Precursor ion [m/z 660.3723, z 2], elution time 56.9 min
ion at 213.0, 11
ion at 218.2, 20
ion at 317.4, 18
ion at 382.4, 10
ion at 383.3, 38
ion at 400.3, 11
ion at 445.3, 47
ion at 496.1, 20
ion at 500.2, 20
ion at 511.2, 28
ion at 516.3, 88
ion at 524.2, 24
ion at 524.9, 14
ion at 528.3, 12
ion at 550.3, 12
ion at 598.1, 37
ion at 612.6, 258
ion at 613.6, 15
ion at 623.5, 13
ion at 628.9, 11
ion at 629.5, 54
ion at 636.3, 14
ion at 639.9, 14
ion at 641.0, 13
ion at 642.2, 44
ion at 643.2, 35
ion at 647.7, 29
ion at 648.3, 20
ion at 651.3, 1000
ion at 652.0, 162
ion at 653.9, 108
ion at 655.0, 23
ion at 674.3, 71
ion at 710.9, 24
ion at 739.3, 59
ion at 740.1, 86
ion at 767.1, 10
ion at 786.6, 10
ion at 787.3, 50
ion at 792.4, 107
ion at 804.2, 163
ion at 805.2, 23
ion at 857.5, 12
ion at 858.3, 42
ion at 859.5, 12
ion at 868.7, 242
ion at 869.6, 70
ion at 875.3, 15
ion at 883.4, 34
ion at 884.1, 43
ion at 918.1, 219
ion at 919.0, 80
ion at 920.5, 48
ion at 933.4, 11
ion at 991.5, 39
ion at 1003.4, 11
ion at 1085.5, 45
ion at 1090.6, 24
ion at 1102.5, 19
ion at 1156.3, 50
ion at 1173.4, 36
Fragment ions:
- 218.2: y2+
- 445.3: y4+
- 516.3: y5+
- 629.5: y6+
- 792.4: y7+
- 920.5: y8+
- 991.5: y9+
- 1090.6: y10+
- 1102.5: b10+
- 383.3: b4-NH3+
- 511.2: b5-NH3+
- 674.3: b6-NH3+
- 1085.5: b10-NH3+
- 651.3: parent-H2O++
Candidate sequences:
* QTVAQYIAQVAK [0.99]
Modifications: none
Chemical formula: C59H98N16O18
Precursor error: +4.2 ppm
Backbone bonds with an ion: 8 of 11
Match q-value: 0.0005
Protein: Elongation factor Ts (tsf, A0A1M5YT49)
Location: 268-279

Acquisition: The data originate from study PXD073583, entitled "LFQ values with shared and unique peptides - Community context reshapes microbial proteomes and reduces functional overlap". Experimental condition: medium: YCFA medium. Cleaved with trypsin. Frag. method: CID. Fragments were measured at unit resolution, so match them within 0.5 m/z.